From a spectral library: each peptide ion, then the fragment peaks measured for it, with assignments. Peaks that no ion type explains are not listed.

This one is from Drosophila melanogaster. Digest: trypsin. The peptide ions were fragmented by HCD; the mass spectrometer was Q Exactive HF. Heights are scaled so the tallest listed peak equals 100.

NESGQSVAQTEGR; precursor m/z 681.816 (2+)
101.0716 5 imm Q
102.0555 16 imm E
175.1192 4 y1
216.0977 51 a2
226.0824 27 b2-H2O
227.0667 10 b2-NH3
232.1408 21 y2
244.0930 73 b2
255.1093 3 int. SGQ-H2O
273.1190 14 int. SGQ
313.1130 4 b3-H2O
331.1247 13 b3
361.1839 12 y3
370.1350 4 b4-H2O
462.2325 28 y4
516.2080 3 b5
590.2861 22 y5
661.3284 100 y6
760.3947 43 y7
847.4289 97 y8
975.4863 15 y9
1032.5084 49 y10
1119.5396 86 y11
Confidence: 0.99

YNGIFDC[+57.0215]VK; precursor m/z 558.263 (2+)
84.0813 6 imm K-NH3
86.0971 25 imm L/I
87.0559 2 imm N
120.0810 10 imm F
129.1024 9 y1-H2O
130.0863 5 y1-NH3
133.0432 2 imm C(cam)
136.0759 100 imm Y
143.1182 12 int. GI-CO
147.1127 9 y1
171.1132 5 int. GI
172.0713 3 int. NG
246.1812 5 y2
250.1183 7 a2
261.0874 11 b2-NH3
263.1031 2 int. FD
276.0652 2 int. DC[+57.0215]
278.1136 17 b2
285.1560 3 int. NGI
318.1122 2 b3-NH3
335.1349 17 b3
406.2117 14 y3
423.1339 12 int. FDC[+57.0215]
431.1933 5 b4-NH3
521.2385 10 y4
668.3076 41 y5
781.3884 2 y6
838.4140 22 y7
935.4205 2 y8-NH3
952.4626 8 y8
Confidence: 0.99

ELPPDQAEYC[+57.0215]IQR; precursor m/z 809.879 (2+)
136.0755 2 imm Y
175.1185 5 y1
213.0862 2 int. PD
215.1387 10 a2
243.1327 1 b2
286.1475 1 y2-NH3
303.1770 2 y2
310.1392 6 int. PPD
341.1453 2 int. PDQ
438.1961 1 int. PPDQ
509.2352 1 int. PPDQA
541.2222 1 int. PDQAE
576.2897 5 y4
638.2769 2 int. PPDQAE
640.2957 10 y10^2
680.3082 2 y11-NH3^2
688.8154 100 y11^2
739.3555 9 y5
868.3990 7 y6
939.4359 9 y7
1050.4720 1 y8-NH3
1067.4816 8 y8
1182.5267 8 y9
1279.5784 18 y10
1376.6180 6 y11
Confidence: 0.99

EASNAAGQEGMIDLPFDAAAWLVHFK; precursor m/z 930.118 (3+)
201.0872 5 b2
202.0824 12 int. SN
229.1181 5 int. ID
273.1191 12 int. ASN
285.1338 10 int. HF
294.1816 14 y2
315.1298 8 int. GQE
326.1724 4 int. DLP
360.1554 40 int. PFD
384.1517 14 b4-H2O
385.1389 5 b4-NH3
417.1800 8 int. GMID
431.2460 29 y3
455.1882 35 b5-H2O
473.1986 11 b5
502.2328 4 int. PFDAA
526.2231 9 b6-H2O
527.2115 7 b6-NH3
530.3140 19 y4
544.2398 4 b6
573.2658 8 int. PFDAAA
643.3929 17 y5
701.3723 21 y12^2
829.4768 21 y6
900.5099 19 y7
915.3871 8 b10
971.5477 20 y8
1042.5959 17 y9
1157.6144 23 y10
1158.5966 11 y21^2
1304.6637 11 y11
1401.7316 100 y12
1514.8105 13 y13
1629.8394 20 y14
1742.9224 8 y15
Confidence: 0.99

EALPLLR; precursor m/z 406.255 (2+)
70.0659 39 imm P
86.0971 100 imm L/I
102.0555 4 a1
173.0923 15 a2
175.1188 11 y1
183.0766 7 b2-H2O
183.1489 10 int. LP-CO
201.0873 15 b2
211.1436 4 int. LP
249.6736 45 y4^2
271.1750 3 y2-NH3
288.2043 12 y2
401.2863 14 y3
481.3187 3 y4-NH3
498.3411 60 y4
Confidence: 0.98